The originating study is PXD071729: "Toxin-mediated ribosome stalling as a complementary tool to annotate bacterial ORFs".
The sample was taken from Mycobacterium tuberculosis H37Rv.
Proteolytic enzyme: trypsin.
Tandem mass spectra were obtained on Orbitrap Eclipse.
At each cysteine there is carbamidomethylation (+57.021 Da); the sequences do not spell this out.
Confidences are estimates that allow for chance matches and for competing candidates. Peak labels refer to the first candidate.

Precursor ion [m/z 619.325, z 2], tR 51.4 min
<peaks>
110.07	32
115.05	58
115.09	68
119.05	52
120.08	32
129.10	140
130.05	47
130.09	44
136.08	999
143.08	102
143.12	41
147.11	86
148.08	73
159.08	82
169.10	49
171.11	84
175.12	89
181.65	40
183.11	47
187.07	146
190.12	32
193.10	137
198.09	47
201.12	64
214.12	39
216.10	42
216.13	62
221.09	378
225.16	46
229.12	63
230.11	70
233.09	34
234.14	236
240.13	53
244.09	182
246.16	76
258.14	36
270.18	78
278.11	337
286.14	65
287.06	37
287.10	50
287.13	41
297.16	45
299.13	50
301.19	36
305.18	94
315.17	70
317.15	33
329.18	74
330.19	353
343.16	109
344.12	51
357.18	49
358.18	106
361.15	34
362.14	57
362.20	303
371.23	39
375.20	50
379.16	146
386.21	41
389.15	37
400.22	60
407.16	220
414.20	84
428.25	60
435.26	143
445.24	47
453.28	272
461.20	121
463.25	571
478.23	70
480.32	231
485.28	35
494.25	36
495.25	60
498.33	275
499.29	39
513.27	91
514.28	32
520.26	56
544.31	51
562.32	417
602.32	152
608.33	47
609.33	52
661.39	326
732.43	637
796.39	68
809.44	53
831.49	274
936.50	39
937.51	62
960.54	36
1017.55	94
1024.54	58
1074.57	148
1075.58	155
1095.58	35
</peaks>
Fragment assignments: 147.11 -> y1; 234.14 -> y2; 305.18 -> y3; 362.20 -> y4; 463.25 -> y5; 562.32 -> y6; 661.39 -> y7; 732.43 -> y8; 831.49 -> y9; 960.54 -> y10; 1017.55 -> y11; 1074.57 -> y12; 221.09 -> b2; 278.11 -> b3; 407.16 -> b4; 129.10 -> y1-H2O; 130.09 -> y1-NH3; 216.13 -> y2-H2O; 445.24 -> y5-H2O; 544.31 -> y6-H2O; 389.15 -> b4-H2O; 193.10 -> a2; 379.16 -> a4; 115.05 -> internal GG; 143.12 -> internal VA-CO; 159.08 -> internal TG; 171.11 -> internal VA; 183.11 -> internal VT-H2O; 187.07 -> internal GE; 198.09 -> internal GAS-H2O; 201.12 -> internal VT; 216.10 -> internal GAS; 229.12 -> internal EV; 230.11 -> internal TGA; 240.13 -> internal VTG-H2O; 244.09 -> internal GGE; 258.14 -> internal VTG; 270.18 -> internal VAV; 286.14 -> internal GEV; 317.15 -> internal TGAS; 329.18 -> internal VTGA; 343.16 -> internal GGEV; 357.18 -> internal GEVA; 371.23 -> internal AVVT; 136.08 -> imm(Y); 1075.58 -> y12 13C
Best hit: YGGEVAVVTGASK - 99%
Modified residues: none
Monoisotopic mass: 1236.6350 Da
Matched intensity: 65%
Cleavages seen: 12 of 12
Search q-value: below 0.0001
Protein: Probable fatty acid synthase Fas (Fatty acid synthetase) (fas, P95029)
Residues: 2114-2126
Precursor neutral mass: 1236.635 Da